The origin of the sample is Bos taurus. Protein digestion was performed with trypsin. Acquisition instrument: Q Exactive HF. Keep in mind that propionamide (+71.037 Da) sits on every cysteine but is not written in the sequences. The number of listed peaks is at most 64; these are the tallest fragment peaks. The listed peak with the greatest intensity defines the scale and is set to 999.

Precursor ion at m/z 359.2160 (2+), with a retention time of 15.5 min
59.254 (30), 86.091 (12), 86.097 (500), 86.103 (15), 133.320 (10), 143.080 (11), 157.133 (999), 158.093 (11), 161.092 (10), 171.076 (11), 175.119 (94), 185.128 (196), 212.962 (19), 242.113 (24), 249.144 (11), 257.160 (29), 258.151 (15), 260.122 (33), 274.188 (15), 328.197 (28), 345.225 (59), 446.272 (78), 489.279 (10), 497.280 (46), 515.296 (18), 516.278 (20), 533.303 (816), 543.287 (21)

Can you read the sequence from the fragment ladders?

The precursor at m/z 359.2160 with charge 2+ has a neutral mass of 716.417 Da.

The y series goes from the C-terminus, and its starting value is water plus a proton (19.018):
y1 175.119: +156.101 = R
y2 274.188: +99.069 = V
y3 345.225: +71.037 = A
y4 446.272: +101.047 = T
y5 533.303: +87.031 = S
Final y -> MH+: 184.12 = a mass that would fit A + L/I

So far the sequence reads [184.12 Da]STAVR, with masses in place of the unread parts.

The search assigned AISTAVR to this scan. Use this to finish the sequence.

AI weighs 184.121, for the gap of 184.12.
Total: 716.418 Da calculated, 716.417 Da from the precursor.

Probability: 0.99
Peak assignments: 86.097 (imm L/I), 157.133 (a2), 158.093 (y1-NH3), 175.119 (y1), 185.128 (b2), 242.113 (int. STA-H2O), 257.160 (y2-NH3), 258.151 (y5-H2O^2+), 260.122 (int. STA), 274.188 (y2), 328.197 (y3-NH3), 345.225 (y3), 446.272 (y4), 515.296 (y5-H2O), 516.278 (y5-NH3), 533.303 (y5)